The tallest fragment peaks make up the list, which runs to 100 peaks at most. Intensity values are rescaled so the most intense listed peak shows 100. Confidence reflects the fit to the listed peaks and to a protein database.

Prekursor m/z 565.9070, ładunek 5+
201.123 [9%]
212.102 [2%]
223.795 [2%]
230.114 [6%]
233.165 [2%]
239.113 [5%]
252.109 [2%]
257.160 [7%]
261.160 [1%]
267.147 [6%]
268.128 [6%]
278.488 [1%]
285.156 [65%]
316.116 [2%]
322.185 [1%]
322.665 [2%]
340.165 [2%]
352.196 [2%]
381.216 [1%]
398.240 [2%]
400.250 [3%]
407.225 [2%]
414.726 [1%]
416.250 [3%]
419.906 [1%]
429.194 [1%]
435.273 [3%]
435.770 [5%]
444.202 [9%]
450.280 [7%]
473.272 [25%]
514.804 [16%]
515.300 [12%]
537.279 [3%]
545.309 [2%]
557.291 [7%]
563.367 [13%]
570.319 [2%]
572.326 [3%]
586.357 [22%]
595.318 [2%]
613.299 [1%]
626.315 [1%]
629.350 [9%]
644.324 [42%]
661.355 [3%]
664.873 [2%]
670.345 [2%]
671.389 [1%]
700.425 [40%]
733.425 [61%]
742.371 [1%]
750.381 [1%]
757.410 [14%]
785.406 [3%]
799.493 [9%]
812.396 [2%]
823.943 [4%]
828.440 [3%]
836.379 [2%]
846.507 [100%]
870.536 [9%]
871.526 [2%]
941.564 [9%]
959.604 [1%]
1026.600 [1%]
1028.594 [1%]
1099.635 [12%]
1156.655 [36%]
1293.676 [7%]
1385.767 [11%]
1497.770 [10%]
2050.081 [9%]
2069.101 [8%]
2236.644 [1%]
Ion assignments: y3 450.28, y4 563.37, y5 700.43, y6 799.49, y6++ 400.25, y7 870.54, y7++ 435.77, y8 941.56, y9 1028.59, y9++ 514.80, y10 1099.64, y11 1156.66, y12++ 629.35, y12+++ 419.91, y13++ 664.87, y14 1385.77, y16++ 823.94, y17+++ 595.32, y20 2069.10, b2 201.12, b6 644.32, b6++ 322.67, b7 757.41, b8 828.44, b8++ 414.73, b12 1293.68, b14 1497.77, b16+++ 557.29, y11-NH3++ 570.32, b6-H2O 626.32, internal GAT-H2O 212.10, internal GAT 230.11, internal LF-CO 233.17, internal TH 239.11, internal HN 252.11, internal LF 261.16, internal DAE 316.12, internal LTH 352.20, internal DAEI 429.19
Putative IDs:
* TVKDAEIALTHNFGATGASAAVHLFRK (confident)
Mods: none | Molecular formula: C126H201N37O37 | Calculated mass: 2824.4984 Da | Backbone bonds with an ion: 19 of 26 | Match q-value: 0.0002 | From protein: Acetoacetyl-CoA thiolase (NVIE_020330, A0A060HM92) | Protein's organism: Nitrososphaera viennensis | Residues the ladder does not order: T1-V2, K3-E6, L9-T10, F25-K27

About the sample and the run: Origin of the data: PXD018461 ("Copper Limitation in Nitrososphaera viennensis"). The sample derives from Nitrososphaera viennensis EN76. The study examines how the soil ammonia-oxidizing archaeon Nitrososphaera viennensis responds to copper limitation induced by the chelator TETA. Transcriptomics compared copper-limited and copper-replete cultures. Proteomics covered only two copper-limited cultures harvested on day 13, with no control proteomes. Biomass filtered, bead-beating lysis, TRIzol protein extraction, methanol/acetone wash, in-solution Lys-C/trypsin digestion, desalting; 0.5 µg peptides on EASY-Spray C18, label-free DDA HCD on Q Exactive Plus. Conditions of this sample: strain: EN76; material: cells; treatment: copper limitation (TETA chelator); time: 13 days; extract: TRIzol protein extract. The peptides result from digestion with trypsin. Acquired on Q Exactive Plus. Fragments with a clear isotope pattern were recalculated as singly charged ions.